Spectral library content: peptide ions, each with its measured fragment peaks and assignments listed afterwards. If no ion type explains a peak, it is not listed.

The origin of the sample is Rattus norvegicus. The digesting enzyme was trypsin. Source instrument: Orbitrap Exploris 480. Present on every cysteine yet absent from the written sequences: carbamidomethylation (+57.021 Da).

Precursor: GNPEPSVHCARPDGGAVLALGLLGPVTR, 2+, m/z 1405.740
175.119 | 0.35 y1
227.103 | 0.04 int. PE
269.125 | 0.02 b3
455.261 | 0.05 y4-NH3
472.287 | 0.04 y4
512.282 | 0.06 y5-NH3
529.305 | 0.06 y5
642.390 | 0.04 y6
812.496 | 0.03 y8
818.382 | 0.03 b8
925.581 | 0.03 y9
996.623 | 0.03 y10
1049.460 | 0.03 b10
1065.581 | 0.04 y21^2
1085.037 | 0.04 b22^2
1141.590 | 0.03 b23^2
1198.652 | 0.10 y24-NH3^2
1205.539 | 0.11 b11
1207.159 | 0.57 y24^2
1259.653 | 0.02 b26-NH3^2
1311.690 | 0.05 y26-NH3^2
1320.208 | 0.13 y26^2
1336.836 | 0.03 y14
1368.725 | 0.03 y27-NH3^2
1369.219 | 0.08 y27-NH3^2+i
1393.853 | 1.00 y15
1397.229 | 0.73 prec-NH3^2
1400.612 | 0.03 b13-NH3
1417.626 | 0.98 b13
1605.931 | 0.13 y17
1998.975 | 0.02 b20
Match confidence: near certain